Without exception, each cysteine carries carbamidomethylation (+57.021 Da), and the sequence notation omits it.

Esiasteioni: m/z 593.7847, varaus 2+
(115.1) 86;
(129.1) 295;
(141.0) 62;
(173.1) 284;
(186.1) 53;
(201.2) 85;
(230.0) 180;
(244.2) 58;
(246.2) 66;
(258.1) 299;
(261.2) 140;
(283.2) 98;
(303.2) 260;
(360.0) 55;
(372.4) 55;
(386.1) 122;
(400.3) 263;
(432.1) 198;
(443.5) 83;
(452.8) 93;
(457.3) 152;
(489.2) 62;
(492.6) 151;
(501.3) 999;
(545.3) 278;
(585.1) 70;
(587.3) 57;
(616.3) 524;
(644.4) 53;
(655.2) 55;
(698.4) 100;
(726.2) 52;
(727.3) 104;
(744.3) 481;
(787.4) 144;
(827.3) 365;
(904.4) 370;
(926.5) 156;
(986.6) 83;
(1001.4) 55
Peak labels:
* 303.2 = y3+
* 432.1 = y4+
* 545.3 = y5+
* 616.3 = y6+
* 744.3 = y7+
* 904.4 = y8+
* 452.8 = y8++
* 1001.4 = y9+
* 501.3 = y9++
* 115.1 = b2+
* 186.1 = b3+
* 283.2 = b4+
* 726.2 = y7-H2O+
* 727.3 = y7-NH3+ or a8+
Assignment: GGAPCQALEAGR
Chance of being right: 0.99
Close rivals: none
PTMs: only the fixed ones
Elemental formula: C47H79N17O17S
Theoretical neutral mass: 1185.5561 Da
Precursor mass error: -1.0 ppm
Cleavages seen: 8 of 11
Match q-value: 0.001
Measured neutral mass: 1185.555 Da
Residues whose order the peaks leave open: A10-R12

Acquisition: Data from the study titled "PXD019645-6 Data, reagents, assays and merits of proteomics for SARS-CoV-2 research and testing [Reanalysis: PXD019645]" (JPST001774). Proteins were subjected to digestion with trypsin. Mass spectrometer used: Orbitrap Fusion Lumos. Fragment masses are of low resolution, good to about 0.5 m/z.